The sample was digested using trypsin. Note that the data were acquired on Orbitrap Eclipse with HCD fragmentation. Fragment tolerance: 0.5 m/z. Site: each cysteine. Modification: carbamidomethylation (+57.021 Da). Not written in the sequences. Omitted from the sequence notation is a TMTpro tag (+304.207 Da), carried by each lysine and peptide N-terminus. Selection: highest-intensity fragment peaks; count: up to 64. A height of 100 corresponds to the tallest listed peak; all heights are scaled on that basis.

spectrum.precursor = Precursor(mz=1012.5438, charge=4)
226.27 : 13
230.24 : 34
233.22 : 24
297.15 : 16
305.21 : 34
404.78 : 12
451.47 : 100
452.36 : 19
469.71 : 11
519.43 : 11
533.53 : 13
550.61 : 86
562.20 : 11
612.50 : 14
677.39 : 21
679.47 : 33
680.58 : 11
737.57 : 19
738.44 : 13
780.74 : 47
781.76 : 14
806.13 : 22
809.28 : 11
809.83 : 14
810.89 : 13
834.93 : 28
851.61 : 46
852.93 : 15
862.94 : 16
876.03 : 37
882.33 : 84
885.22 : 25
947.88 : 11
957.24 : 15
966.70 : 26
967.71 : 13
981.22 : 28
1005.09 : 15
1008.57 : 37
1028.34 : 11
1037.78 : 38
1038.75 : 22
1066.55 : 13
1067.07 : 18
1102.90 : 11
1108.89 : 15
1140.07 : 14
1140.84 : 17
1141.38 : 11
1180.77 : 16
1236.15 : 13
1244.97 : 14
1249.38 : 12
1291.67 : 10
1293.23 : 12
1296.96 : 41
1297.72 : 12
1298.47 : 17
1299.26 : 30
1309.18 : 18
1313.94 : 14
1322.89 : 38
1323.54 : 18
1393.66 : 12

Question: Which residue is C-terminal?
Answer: The residue is lysine (K).

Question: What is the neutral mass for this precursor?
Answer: Neutral mass = 4 × (m/z − 1.00728) = 4046.146 Da.

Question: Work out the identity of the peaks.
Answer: 226.27 = y1(2+), 451.47 = y1, 452.36 = y1 isotope, 469.71 = b3(2+), 519.43 = y7(2+), 533.53 = b5(2+) or y2-NH3, 550.61 = y2, 562.20 = b6(2+), 612.50 = b7(2+), 679.47 = y3, 680.58 = y3 isotope, 737.57 = b1, 780.74 = y4 or a2, 806.13 = b10(2+), 851.61 = y5, 885.22 = b12(2+), 957.24 = b19(3+), 966.70 = y6, 967.71 = y6 isotope, 1028.34 = b22(3+), 1037.78 = y7, 1038.75 = y7 isotope, 1066.55 = b23(3+), 1108.89 = y8

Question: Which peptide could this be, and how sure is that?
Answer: {"KAEGAGTEEEGTPKESEPQAAADATEVK": "99%"}

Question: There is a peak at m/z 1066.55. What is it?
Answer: m/z 1066.55 = b23(3+); the first 23 residues (KAEGAGTEEEGTPKESEPQAAAD), charge 3+.

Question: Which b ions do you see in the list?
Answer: b1, b3, b6, b7, b10, b12, b19, b22 and b23.

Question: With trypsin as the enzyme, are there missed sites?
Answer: 2 skipped, after K1 and K14.

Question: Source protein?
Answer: Brain acid soluble protein 1 (Basp1, Q91XV3), residues 25 to 52.